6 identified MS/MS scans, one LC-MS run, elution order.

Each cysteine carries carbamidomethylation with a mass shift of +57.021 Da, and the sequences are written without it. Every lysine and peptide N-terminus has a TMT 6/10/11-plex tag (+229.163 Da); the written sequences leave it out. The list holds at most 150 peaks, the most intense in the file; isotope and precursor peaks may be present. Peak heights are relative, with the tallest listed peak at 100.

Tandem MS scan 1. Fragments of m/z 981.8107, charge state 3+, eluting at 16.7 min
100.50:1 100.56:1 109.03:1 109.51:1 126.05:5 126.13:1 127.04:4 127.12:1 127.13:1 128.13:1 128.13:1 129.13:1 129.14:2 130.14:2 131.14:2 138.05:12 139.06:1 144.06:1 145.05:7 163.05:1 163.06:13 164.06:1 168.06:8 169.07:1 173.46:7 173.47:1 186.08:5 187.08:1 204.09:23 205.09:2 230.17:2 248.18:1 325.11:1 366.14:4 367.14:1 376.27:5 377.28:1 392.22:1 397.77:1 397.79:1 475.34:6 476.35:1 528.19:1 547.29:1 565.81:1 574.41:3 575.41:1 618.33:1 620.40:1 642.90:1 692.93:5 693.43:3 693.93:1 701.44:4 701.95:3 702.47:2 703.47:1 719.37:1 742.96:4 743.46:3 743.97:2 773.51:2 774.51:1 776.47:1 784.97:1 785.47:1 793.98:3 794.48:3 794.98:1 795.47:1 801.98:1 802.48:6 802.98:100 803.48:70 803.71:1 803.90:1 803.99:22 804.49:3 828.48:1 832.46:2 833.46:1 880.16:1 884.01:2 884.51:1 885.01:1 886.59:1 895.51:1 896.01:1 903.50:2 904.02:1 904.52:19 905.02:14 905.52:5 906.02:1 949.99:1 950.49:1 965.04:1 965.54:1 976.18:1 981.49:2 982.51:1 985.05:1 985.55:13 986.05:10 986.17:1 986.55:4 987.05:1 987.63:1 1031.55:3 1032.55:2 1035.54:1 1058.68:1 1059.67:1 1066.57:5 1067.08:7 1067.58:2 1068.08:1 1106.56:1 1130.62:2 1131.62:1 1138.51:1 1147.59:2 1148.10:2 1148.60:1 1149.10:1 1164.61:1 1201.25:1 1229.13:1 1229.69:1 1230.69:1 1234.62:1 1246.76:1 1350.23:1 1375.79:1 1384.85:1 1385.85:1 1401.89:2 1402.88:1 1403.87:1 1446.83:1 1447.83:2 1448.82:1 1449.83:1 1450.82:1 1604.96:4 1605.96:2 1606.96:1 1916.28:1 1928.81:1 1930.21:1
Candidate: N[Glycan:HexNAc2Hex7]ATLAQVVK at M+1
Chance of being right: 90%
Species: Chaetomium thermophilum
What each peak is:
376.27 → y1
475.34 → y2
574.41 → y3
702.47 → y4
773.51 → y5
886.59 → y6
987.63 → y7
138.05 → HexNAc fragment
144.06 → HexNAc fragment
168.06 → HexNAc-2H2O
186.08 → HexNAc-H2O
204.09 → HexNAc
366.14 → HexHexNAc
701.44 → Y0 2+
802.98 → Y1 2+
904.52 → Y2 2+
985.55 → Y3 2+
1066.57 → Y4 2+
1147.59 → Y5 2+
1401.89 → Y0
1604.96 → Y1
230.17 → cleaved tag
126.13 → reporter
127.12 → reporter
127.13 → reporter
128.13 → reporter
128.13 → reporter
129.13 → reporter
129.14 → reporter
130.14 → reporter
131.14 → reporter
139.06 → HexNAc fragment iso1
169.07 → HexNAc-2H2O iso1
187.08 → HexNAc-H2O iso1
205.09 → HexNAc iso1
367.14 → HexHexNAc iso1
377.28 → y1 iso1
476.35 → y2 iso1
575.41 → y3 iso1
701.95 → Y0 2+ iso1
703.47 → y4 iso1
774.51 → y5 iso1
803.48 → Y1 2+ iso1
803.99 → Y1 2+ iso2
804.49 → Y1 2+ iso3
905.02 → Y2 2+ iso1
905.52 → Y2 2+ iso2
906.02 → Y2 2+ iso3
986.05 → Y3 2+ iso1
986.55 → Y3 2+ iso2
987.05 → Y3 2+ iso3
1067.08 → Y4 2+ iso1
1067.58 → Y4 2+ iso2
1068.08 → Y4 2+ iso3
1148.10 → Y5 2+ iso1
1148.60 → Y5 2+ iso2
1149.10 → Y5 2+ iso3
1605.96 → Y1 iso1
1606.96 → Y1 iso2

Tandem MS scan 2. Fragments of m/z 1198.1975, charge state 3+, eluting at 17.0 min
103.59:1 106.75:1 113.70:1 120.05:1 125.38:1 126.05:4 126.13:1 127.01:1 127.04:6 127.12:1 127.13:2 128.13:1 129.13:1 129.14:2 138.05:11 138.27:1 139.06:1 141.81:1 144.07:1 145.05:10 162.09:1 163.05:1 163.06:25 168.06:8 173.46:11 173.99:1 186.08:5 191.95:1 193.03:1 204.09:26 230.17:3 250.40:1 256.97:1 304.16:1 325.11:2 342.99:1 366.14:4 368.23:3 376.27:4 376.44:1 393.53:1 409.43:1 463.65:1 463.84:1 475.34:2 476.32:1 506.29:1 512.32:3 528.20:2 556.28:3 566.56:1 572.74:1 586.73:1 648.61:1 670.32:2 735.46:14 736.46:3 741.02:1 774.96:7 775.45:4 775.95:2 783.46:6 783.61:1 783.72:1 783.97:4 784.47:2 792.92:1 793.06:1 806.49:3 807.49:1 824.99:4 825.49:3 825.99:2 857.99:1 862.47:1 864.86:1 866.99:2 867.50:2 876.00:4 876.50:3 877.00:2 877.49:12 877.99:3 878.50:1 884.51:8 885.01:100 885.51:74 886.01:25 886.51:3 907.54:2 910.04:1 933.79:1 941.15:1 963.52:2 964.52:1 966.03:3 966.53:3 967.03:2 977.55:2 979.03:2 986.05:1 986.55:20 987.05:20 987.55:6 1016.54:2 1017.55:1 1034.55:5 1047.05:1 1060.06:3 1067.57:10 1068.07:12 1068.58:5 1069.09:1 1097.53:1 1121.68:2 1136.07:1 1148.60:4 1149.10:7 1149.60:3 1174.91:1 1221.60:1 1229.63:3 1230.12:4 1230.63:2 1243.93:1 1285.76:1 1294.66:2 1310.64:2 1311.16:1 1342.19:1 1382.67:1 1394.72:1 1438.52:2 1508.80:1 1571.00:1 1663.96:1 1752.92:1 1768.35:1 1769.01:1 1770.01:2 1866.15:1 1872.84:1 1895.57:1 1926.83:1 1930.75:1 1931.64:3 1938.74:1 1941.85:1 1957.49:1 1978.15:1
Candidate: NTTLTAPYVK with an N-glycan of about 2027 Da, composition not settled
Chance of being right: 90%
What each peak is:
376.27 → y1
475.34 → y2
735.46 → y4
368.23 → y4 2+
806.49 → y5
907.54 → y6
1121.68 → y8
138.05 → HexNAc fragment
168.06 → HexNAc-2H2O
186.08 → HexNAc-H2O
204.09 → HexNAc
366.14 → HexHexNAc
528.20 → Hex2HexNAc
783.46 → Y0 2+
885.01 → Y1 2+
986.55 → Y2 2+
1067.57 → Y3 2+
1148.60 → Y4 2+
1229.63 → Y5 2+
1769.01 → Y1
230.17 → cleaved tag
126.13 → reporter
127.12 → reporter
127.13 → reporter
128.13 → reporter
129.13 → reporter
129.14 → reporter
139.06 → HexNAc fragment iso1
736.46 → y4 iso1
783.97 → Y0 2+ iso1
784.47 → Y0 2+ iso2
807.49 → y5 iso1
885.51 → Y1 2+ iso1
886.01 → Y1 2+ iso2
886.51 → Y1 2+ iso3
987.05 → Y2 2+ iso1
987.55 → Y2 2+ iso2
1068.07 → Y3 2+ iso1
1068.58 → Y3 2+ iso2
1149.10 → Y4 2+ iso1
1149.60 → Y4 2+ iso2
1230.12 → Y5 2+ iso1
1230.63 → Y5 2+ iso2
1770.01 → Y1 iso1

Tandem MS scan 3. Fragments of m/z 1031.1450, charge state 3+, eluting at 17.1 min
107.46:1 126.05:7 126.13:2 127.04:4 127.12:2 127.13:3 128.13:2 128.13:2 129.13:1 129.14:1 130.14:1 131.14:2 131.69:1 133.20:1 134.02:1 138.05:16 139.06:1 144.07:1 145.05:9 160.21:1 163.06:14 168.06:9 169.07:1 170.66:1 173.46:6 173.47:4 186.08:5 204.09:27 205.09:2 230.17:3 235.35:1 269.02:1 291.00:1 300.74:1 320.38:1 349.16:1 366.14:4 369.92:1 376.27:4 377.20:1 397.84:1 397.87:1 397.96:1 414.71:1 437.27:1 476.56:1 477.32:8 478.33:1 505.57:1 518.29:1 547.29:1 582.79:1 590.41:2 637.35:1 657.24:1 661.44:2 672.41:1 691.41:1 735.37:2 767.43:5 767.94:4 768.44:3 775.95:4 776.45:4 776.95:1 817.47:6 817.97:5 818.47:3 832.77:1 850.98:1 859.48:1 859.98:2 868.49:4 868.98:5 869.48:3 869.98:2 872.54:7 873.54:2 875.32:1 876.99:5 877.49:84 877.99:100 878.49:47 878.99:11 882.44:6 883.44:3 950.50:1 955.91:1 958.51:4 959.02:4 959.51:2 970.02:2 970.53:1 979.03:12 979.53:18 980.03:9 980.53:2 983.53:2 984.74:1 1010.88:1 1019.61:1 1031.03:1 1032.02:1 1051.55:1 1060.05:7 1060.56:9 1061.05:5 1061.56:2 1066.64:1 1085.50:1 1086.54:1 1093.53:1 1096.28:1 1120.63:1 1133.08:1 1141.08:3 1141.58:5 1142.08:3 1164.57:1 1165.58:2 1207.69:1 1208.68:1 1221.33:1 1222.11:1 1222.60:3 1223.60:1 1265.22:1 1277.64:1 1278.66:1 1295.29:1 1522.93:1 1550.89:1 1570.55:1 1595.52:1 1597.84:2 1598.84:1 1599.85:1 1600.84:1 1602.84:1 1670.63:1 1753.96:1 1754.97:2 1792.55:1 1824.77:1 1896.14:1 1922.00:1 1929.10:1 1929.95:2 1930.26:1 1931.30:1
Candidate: N[Glycan:HexNAc2Hex7]STFPNAITK
Chance of being right: 90%
Species: Chaetomium thermophilum
What each peak is:
376.27 → y1
477.32 → y2
590.41 → y3
661.44 → y4
872.54 → y6
138.05 → HexNAc fragment
144.07 → HexNAc fragment
168.06 → HexNAc-2H2O
186.08 → HexNAc-H2O
204.09 → HexNAc
366.14 → HexHexNAc
775.95 → Y0 2+
877.49 → Y1 2+
979.03 → Y2 2+
1060.05 → Y3 2+
1141.08 → Y4 2+
1550.89 → Y0
230.17 → cleaved tag
126.13 → reporter
127.12 → reporter
127.13 → reporter
128.13 → reporter
128.13 → reporter
129.13 → reporter
129.14 → reporter
130.14 → reporter
131.14 → reporter
139.06 → HexNAc fragment iso1
169.07 → HexNAc-2H2O iso1
205.09 → HexNAc iso1
478.33 → y2 iso1
776.45 → Y0 2+ iso1
776.95 → Y0 2+ iso2
873.54 → y6 iso1
877.99 → Y1 2+ iso1
878.49 → Y1 2+ iso2
878.99 → Y1 2+ iso3
979.53 → Y2 2+ iso1
980.03 → Y2 2+ iso2
980.53 → Y2 2+ iso3
1060.56 → Y3 2+ iso1
1061.05 → Y3 2+ iso2
1061.56 → Y3 2+ iso3
1141.58 → Y4 2+ iso1
1142.08 → Y4 2+ iso2

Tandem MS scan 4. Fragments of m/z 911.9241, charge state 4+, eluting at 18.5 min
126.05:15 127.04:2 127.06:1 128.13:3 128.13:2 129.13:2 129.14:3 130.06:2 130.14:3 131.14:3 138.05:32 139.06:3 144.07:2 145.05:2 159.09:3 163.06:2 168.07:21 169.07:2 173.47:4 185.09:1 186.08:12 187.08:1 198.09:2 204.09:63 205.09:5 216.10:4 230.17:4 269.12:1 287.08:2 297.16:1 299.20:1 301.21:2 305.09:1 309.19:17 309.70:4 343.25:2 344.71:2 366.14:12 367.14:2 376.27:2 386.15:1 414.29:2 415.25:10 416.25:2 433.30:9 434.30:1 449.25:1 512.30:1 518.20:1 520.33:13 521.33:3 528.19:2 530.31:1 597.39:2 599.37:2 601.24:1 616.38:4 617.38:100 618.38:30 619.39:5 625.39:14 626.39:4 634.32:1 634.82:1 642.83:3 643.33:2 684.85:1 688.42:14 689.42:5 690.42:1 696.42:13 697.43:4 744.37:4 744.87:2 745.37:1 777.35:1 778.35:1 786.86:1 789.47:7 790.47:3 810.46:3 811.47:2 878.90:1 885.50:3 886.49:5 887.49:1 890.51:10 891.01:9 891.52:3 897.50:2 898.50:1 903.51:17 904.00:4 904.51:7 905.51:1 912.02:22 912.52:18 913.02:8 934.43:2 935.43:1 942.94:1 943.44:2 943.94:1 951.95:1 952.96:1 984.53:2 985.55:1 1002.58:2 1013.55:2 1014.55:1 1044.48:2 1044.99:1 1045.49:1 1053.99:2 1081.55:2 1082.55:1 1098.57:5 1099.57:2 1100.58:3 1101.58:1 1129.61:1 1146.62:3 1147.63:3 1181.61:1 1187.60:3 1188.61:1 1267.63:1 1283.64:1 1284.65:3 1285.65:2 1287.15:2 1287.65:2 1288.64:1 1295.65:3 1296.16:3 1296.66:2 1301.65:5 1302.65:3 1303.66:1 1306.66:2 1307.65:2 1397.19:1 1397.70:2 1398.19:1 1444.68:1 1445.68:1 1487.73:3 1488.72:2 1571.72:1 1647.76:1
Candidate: ANPIANSSNWCGSVNTAPSGK plus an N-glycan of composition HexNAc2Hex4 (+1054.370 Da), site not determined
Chance of being right: 90%
What each peak is:
376.27 → y1
433.30 → y2
520.33 → y3
617.38 → y4
309.19 → y4 2+
688.42 → y5
344.71 → y5 2+
789.47 → y6
903.51 → y7
1002.58 → y8
1146.62 → y10
1306.66 → y11
301.21 → b1
415.25 → b2
512.30 → b3
625.39 → b4
696.42 → b5
810.46 → b6
897.50 → b7
984.53 → b8
1098.57 → b9
1284.65 → b10
1444.68 → b11
599.37 → y4-H2O
885.50 → y7-H2O
886.49 → y7-NH3
1129.61 → y10-NH3
1081.55 → b9-NH3
1267.63 → b10-NH3
1571.72 → b13-NH3
597.39 → a4
138.05 → HexNAc fragment
144.07 → HexNAc fragment
168.07 → HexNAc-2H2O
186.08 → HexNAc-H2O
204.09 → HexNAc
366.14 → HexHexNAc
528.19 → Hex2HexNAc
1295.65 → Y0 2+
1397.19 → Y1 2+
185.09 → internal PS
198.09 → internal NT-H2O
216.10 → internal NT
287.08 → internal CGS-H2O
305.09 → internal CGS
159.09 → immonium W
230.17 → cleaved tag
128.13 → reporter
128.13 → reporter
129.13 → reporter
129.14 → reporter
130.14 → reporter
131.14 → reporter
139.06 → HexNAc fragment iso1
169.07 → HexNAc-2H2O iso1
187.08 → HexNAc-H2O iso1
205.09 → HexNAc iso1
309.70 → y4 2+ iso1
367.14 → HexHexNAc iso1
416.25 → b2 iso1
434.30 → y2 iso1
521.33 → y3 iso1
618.38 → y4 iso1
619.39 → y4 iso2
626.39 → b4 iso1
689.42 → y5 iso1
690.42 → y5 iso2
697.43 → b5 iso1
790.47 → y6 iso1
811.47 → b6 iso1
887.49 → y7-NH3 iso1
898.50 → b7 iso1
904.51 → y7 iso1
905.51 → y7 iso2
1082.55 → b9-NH3 iso1
1099.57 → b9 iso1
1100.58 → b9 iso2
1101.58 → b9 iso3
1147.63 → y10 iso1
1285.65 → b10 iso1
1296.16 → Y0 2+ iso1
1296.66 → Y0 2+ iso2
1397.70 → Y1 2+ iso1
1398.19 → Y1 2+ iso2
1445.68 → b11 iso1

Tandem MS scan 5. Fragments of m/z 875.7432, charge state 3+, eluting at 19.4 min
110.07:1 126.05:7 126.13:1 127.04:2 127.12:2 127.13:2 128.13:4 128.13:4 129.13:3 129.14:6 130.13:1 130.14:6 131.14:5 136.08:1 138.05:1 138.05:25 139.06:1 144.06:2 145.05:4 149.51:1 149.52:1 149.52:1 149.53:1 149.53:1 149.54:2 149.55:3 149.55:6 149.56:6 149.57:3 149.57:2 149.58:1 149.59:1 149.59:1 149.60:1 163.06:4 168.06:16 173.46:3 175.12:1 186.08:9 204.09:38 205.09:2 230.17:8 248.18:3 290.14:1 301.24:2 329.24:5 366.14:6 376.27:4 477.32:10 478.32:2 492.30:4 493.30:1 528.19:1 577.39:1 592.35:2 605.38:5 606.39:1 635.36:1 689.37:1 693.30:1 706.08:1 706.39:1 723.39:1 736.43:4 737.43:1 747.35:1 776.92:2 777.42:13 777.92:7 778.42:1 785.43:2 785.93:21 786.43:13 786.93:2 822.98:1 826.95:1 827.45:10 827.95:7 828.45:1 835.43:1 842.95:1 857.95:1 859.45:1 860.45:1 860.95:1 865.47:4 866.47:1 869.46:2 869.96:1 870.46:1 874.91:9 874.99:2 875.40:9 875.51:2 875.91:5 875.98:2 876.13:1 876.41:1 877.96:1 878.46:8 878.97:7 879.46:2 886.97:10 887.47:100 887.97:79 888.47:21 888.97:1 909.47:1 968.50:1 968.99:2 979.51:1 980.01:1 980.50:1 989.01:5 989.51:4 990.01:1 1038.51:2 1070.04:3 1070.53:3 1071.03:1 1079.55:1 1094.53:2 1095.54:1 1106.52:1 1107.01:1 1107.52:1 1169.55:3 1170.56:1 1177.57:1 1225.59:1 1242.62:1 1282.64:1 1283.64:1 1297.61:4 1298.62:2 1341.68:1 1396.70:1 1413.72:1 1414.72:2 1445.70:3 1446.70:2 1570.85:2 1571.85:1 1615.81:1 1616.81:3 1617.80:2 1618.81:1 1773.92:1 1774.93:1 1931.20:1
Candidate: VYLMEN[Glycan:HexNAc2Hex4]DTK
Chance of being right: 90%
Species: Chaetomium thermophilum
What each peak is:
376.27 → y1
477.32 → y2
592.35 → y3
706.39 → y4
835.43 → y5
1242.62 → y8
329.24 → b1
492.30 → b2
605.38 → b3
736.43 → b4
865.47 → b5
1094.53 → b7
301.24 → a1
138.05 → HexNAc fragment
144.06 → HexNAc fragment
168.06 → HexNAc-2H2O
186.08 → HexNAc-H2O
204.09 → HexNAc
366.14 → HexHexNAc
528.19 → Hex2HexNAc
785.93 → Y0 2+
887.47 → Y1 2+
989.01 → Y2 2+
1070.04 → Y3 2+
1570.85 → Y0
230.17 → cleaved tag
126.13 → reporter
127.12 → reporter
127.13 → reporter
128.13 → reporter
128.13 → reporter
129.13 → reporter
129.14 → reporter
130.13 → reporter
130.14 → reporter
131.14 → reporter
139.06 → HexNAc fragment iso1
205.09 → HexNAc iso1
478.32 → y2 iso1
493.30 → b2 iso1
606.39 → b3 iso1
737.43 → b4 iso1
786.43 → Y0 2+ iso1
786.93 → Y0 2+ iso2
866.47 → b5 iso1
887.97 → Y1 2+ iso1
888.47 → Y1 2+ iso2
888.97 → Y1 2+ iso3
989.51 → Y2 2+ iso1
990.01 → Y2 2+ iso2
1070.53 → Y3 2+ iso1
1071.03 → Y3 2+ iso2
1095.54 → b7 iso1
1571.85 → Y0 iso1

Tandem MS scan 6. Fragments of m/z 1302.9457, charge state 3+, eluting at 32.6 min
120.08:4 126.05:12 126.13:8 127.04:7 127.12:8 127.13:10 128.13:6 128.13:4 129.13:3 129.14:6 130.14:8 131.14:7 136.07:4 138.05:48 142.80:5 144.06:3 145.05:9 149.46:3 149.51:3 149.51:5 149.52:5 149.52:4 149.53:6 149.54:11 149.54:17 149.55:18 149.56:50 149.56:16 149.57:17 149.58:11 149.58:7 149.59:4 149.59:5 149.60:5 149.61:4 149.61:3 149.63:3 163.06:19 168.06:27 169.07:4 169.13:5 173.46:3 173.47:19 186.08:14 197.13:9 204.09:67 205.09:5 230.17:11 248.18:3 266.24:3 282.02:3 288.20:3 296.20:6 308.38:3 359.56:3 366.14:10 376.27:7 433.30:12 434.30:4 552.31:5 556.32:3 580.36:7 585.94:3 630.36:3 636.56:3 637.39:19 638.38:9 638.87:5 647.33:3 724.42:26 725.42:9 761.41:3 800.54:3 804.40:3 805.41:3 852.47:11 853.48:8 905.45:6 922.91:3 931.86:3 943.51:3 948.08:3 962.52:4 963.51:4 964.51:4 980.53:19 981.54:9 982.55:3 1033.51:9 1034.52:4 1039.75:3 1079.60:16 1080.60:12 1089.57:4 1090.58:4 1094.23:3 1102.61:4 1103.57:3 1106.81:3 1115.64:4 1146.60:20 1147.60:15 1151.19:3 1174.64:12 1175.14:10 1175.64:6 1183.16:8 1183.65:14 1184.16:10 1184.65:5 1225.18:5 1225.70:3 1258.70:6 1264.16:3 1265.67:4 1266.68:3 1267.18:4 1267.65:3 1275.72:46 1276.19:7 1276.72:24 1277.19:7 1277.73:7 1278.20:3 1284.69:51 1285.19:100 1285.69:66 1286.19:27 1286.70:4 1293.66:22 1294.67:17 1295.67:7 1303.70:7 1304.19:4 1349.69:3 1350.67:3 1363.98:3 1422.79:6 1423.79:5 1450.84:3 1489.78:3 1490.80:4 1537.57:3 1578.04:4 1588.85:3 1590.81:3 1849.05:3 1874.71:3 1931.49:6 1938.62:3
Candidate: AN[Glycan:HexNAc2Hex7]WTQLFPVVQQSGFGK at M+1
Chance of being right: 90%
Species: Chaetomium thermophilum
What each peak is:
376.27 → y1
433.30 → y2
580.36 → y3
637.39 → y4
724.42 → y5
852.47 → y6
980.53 → y7
1079.60 → y8
1275.72 → y10
1422.79 → y11
943.51 → b6
962.52 → y7-H2O
963.51 → y7-NH3
1258.70 → y10-NH3
138.05 → HexNAc fragment
168.06 → HexNAc-2H2O
186.08 → HexNAc-H2O
204.09 → HexNAc
366.14 → HexHexNAc
1183.16 → Y0 2+
1284.69 → Y1 2+
169.13 → internal PV-CO
197.13 → internal PV
296.20 → internal PVV
552.31 → internal PVVQQ
120.08 → immonium F
230.17 → cleaved tag
126.13 → reporter
127.12 → reporter
127.13 → reporter
128.13 → reporter
128.13 → reporter
129.13 → reporter
129.14 → reporter
130.14 → reporter
131.14 → reporter
169.07 → HexNAc-2H2O iso1
205.09 → HexNAc iso1
434.30 → y2 iso1
725.42 → y5 iso1
853.48 → y6 iso1
964.51 → y7-NH3 iso1
981.54 → y7 iso1
982.55 → y7 iso2
1080.60 → y8 iso1
1276.72 → y10 iso1
1277.73 → y10 iso2
1285.19 → Y1 2+ iso1
1285.69 → Y1 2+ iso2
1286.19 → Y1 2+ iso3
1423.79 → y11 iso1

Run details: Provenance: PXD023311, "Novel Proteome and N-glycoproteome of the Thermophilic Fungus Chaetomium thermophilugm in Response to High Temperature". Species: Thermochaetoides thermophila. Conditions of this sample: strain: CGMCC 3.17990; material: mycelium; medium: CCM medium; time: 3 days growth; temperature: 30, 50 and 55 °C mixed in one TMT set; fraction: 14. enzyme=trypsin. Acquired on Q Exactive Plus with HCD.